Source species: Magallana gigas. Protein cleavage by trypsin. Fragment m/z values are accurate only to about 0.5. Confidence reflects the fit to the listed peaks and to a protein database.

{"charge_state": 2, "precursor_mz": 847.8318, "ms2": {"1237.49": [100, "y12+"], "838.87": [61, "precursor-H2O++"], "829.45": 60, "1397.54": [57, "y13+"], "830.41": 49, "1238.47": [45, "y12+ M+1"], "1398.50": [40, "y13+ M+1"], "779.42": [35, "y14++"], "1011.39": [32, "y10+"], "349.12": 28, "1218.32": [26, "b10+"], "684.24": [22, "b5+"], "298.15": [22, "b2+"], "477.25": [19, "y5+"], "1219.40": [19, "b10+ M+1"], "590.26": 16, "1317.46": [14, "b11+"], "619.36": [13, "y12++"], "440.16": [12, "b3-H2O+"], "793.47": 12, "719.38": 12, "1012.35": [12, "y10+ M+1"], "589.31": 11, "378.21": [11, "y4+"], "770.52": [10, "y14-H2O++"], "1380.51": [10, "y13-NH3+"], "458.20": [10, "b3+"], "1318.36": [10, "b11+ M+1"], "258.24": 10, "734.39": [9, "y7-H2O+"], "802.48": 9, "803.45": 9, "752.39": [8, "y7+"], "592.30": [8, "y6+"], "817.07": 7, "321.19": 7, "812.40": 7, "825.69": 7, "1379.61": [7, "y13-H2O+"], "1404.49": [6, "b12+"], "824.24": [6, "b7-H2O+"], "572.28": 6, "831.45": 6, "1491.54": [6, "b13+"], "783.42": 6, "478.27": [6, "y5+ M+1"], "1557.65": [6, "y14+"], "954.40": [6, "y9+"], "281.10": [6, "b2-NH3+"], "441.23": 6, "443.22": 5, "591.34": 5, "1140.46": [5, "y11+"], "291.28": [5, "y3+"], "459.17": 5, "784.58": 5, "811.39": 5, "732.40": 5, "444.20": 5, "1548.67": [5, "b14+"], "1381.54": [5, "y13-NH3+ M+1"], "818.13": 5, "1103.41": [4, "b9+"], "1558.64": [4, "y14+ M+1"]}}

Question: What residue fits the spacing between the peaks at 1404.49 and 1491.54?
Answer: Gap: 87.05 | Match: serine (S) | Residue mass: 87.03

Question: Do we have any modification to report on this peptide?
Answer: Yes, this peptide has carbamidomethylation on C2, carbamidomethylation on C3 and carbamidomethylation on C9.

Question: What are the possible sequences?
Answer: HC[Carbamidomethyl]C[Carbamidomethyl]PEGTTC[Carbamidomethyl]DVSSGK (confident, 99%)